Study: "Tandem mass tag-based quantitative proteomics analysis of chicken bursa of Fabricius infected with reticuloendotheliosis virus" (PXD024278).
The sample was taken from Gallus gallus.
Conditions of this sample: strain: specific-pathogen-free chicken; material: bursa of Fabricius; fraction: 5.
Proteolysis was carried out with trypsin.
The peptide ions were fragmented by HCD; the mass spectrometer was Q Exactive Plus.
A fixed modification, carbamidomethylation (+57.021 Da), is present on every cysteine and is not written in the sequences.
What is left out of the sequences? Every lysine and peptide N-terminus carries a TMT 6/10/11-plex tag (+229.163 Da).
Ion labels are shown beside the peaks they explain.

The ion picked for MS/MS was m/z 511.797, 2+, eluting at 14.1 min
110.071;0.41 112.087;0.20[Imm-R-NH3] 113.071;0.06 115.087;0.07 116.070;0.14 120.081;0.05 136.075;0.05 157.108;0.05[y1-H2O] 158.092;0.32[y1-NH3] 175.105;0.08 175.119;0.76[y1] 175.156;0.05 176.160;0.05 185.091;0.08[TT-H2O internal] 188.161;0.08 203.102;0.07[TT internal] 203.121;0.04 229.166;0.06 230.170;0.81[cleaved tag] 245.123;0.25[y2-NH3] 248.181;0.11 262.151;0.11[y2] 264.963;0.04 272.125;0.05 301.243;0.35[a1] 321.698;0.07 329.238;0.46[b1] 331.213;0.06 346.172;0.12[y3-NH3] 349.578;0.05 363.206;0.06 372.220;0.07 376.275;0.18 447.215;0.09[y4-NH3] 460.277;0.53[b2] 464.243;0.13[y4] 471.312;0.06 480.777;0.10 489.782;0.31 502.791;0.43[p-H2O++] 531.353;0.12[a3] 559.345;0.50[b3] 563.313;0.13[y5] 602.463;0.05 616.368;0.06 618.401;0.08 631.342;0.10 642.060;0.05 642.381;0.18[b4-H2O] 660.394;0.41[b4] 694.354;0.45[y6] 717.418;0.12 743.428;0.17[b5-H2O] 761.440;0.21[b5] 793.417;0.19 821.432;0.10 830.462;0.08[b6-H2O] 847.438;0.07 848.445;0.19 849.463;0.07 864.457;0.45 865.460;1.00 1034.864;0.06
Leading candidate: VMVTTSR
Confidence in the match: high
PTMs: only the fixed ones | Elemental formula: C40[13C]4H80N11[15N]O13S | Calculated monoisotopic mass: 1021.5793 Da | Share of listed intensity explained: 59% | Backbone bonds with an ion: 6 of 6 | Residues the ladder does not order: none